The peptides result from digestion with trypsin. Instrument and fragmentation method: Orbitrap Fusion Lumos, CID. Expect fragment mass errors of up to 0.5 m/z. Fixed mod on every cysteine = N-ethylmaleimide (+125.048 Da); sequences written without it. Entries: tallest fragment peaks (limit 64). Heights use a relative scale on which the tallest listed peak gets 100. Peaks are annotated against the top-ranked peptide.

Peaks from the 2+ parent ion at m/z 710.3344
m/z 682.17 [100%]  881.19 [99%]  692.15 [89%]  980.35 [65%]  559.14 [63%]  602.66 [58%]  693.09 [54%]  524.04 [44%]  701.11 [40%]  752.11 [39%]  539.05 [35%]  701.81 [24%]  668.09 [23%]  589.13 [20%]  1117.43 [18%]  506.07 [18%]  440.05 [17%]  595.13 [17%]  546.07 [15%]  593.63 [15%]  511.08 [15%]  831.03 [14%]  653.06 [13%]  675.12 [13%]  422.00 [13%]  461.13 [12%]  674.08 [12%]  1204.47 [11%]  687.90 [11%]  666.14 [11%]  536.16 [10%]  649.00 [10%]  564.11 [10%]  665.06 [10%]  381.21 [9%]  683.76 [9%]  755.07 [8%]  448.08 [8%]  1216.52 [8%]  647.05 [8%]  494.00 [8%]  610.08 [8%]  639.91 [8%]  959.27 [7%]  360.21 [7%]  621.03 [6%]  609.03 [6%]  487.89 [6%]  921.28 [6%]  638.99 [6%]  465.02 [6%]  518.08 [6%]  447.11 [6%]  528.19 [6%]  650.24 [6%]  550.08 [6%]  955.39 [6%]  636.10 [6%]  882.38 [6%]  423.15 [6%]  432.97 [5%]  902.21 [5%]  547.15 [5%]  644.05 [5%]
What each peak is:
360.21  y3 +ANR
461.13  y4 +T
589.13  y5 +Q
752.11  y6 +Y
881.19  y7 +E
980.35  y8 +V
1117.43  y9 +H
559.14  y9²⁺
1204.47  y10 +S
602.66  y10²⁺
653.06  y11²⁺ +T
440.05  b4
539.05  b5 +V
668.09  b6 +E
831.03  b7 +Y
959.27  b8 +Q
422.00  b4-H2O
511.08  a5
701.11  parent-H2O²⁺
882.38  y7 13C
Candidate: NTSHVEYQTANR
Estimated probability: 0.99
Competing matches: none
Modified residues: none
Chemical formula: C58H90N20O22
Monoisotopic mass: 1418.6539 Da
Precursor mass error: +0.3 ppm
Share of listed intensity explained: 47%
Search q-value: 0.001
Observed mass: 1418.654 Da
Termini: one end was not made by the enzyme